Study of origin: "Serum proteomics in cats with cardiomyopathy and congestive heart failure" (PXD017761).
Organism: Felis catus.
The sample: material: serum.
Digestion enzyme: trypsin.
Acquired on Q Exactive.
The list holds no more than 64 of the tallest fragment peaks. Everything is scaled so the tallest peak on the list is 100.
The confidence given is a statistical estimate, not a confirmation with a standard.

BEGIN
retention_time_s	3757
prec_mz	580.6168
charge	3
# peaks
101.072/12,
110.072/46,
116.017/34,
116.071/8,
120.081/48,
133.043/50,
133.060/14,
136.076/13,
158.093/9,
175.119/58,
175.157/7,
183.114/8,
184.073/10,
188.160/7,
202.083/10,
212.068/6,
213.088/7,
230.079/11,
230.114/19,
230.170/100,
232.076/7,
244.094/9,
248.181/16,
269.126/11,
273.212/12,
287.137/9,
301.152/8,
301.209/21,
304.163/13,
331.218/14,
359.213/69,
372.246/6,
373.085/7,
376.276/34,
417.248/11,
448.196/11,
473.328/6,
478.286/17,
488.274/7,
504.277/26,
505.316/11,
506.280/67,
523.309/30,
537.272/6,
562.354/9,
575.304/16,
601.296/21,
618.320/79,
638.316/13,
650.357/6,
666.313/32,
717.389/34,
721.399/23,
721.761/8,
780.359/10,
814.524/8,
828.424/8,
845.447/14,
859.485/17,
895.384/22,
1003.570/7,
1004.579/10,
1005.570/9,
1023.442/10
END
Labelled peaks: y_1 at 175.119 | y_2 at 304.163 | y_3 at 417.248 | y_4 at 504.277 | y_5 at 618.320 | y_6 at 717.389 | y_7 at 845.447 | b_1 at 359.213 | b_2 at 506.280 | b_3 at 666.313 | b_4 at 780.359 | b_5 at 895.384 | b_6 at 1023.442 | y_1-NH3 at 158.093 | y_2-NH3 at 287.137 | y_5-NH3 at 601.296 | y_5-NH3^2 at 301.152 | y_7-NH3 at 828.424 | b_2-H2O at 488.274 | a_1 at 331.218 | a_2 at 478.286 | a_3 at 638.316 | internal NS-H2O at 184.073 | internal NS at 202.083 | internal ND at 230.079 | internal DQ at 244.094 | immonium Q at 101.072 | immonium F at 120.081 | immonium C(cam) at 133.043 | intact tag at 230.170
Candidate: [TMT6plex]-EFC[Carbamidomethyl]NDQVNSLER
Est. probability: 90%
Modified residues: a TMT 6/10/11-plex tag on the N-terminus and carbamidomethylation on C3; Formula: C69[13C]4H115N20[15N]O26S; Theoretical neutral mass: 1738.8147 Da; Explained intensity: 63%; Cleavages seen: 11 of 11; Observed mass: 1738.829 Da